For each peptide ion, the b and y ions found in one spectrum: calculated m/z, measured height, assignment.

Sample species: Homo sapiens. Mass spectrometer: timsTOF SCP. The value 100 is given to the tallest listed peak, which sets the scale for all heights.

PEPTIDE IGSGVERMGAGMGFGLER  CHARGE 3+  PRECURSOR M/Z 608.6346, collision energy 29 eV
<pre>
258.145 (rel. 74) (b3)
304.162 (rel. 32) (y2)
311.171 (rel. 42) (y5 2+)
405.202 (rel. 41) (y7 2+)
414.235 (rel. 12) (b5)
417.246 (rel. 32) (y3)
474.267 (rel. 35) (y4)
497.742 (rel. 39) (y10 2+)
543.277 (rel. 18) (b6)
573.773 (rel. 59) (b12 2+)
621.336 (rel. 20) (y5)
641.313 (rel. 33) (y12 2+)
678.357 (rel. 71) (y6)
699.378 (rel. 5) (b7)
705.834 (rel. 45) (y13 2+)
755.369 (rel. 37) (y14 2+)
783.879 (rel. 20) (y15 2+)
809.397 (rel. 20) (y7)
825.392 (rel. 18) (b17 2+)
827.395 (rel. 38) (y16 2+)
855.906 (rel. 100) (y17 2+)
866.419 (rel. 12) (y8)
887.440 (rel. 12) (b9)
937.456 (rel. 27) (y9)
958.477 (rel. 32) (b10)
994.477 (rel. 5) (y10)
</pre>

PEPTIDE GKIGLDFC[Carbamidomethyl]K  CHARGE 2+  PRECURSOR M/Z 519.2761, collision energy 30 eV
<pre>
299.208 (rel. 50) (b3)
307.143 (rel. 23) (y2)
356.229 (rel. 48) (b4)
454.212 (rel. 95) (y3)
469.313 (rel. 34) (b5)
569.239 (rel. 53) (y4)
682.323 (rel. 43) (y5)
731.409 (rel. 34) (b7)
739.344 (rel. 100) (y6)
852.428 (rel. 60) (y7)
</pre>

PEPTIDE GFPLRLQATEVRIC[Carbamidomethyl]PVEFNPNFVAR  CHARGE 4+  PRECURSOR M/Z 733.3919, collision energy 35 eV
<pre>
246.156 (rel. 39) (y2)
345.224 (rel. 26) (y3)
352.198 (rel. 68) (y6 2+)
492.293 (rel. 100) (y4)
557.306 (rel. 29) (b10 2+)
606.336 (rel. 36) (y5)
684.419 (rel. 71) (b6)
703.389 (rel. 90) (y6)
741.433 (rel. 38) (b13 2+)
817.432 (rel. 43) (y7)
821.448 (rel. 48) (b14 2+)
883.515 (rel. 36) (b8)
964.500 (rel. 19) (y8)
984.030 (rel. 32) (b17 2+)
1093.542 (rel. 35) (y9)
1114.586 (rel. 54) (b19 2+)
</pre>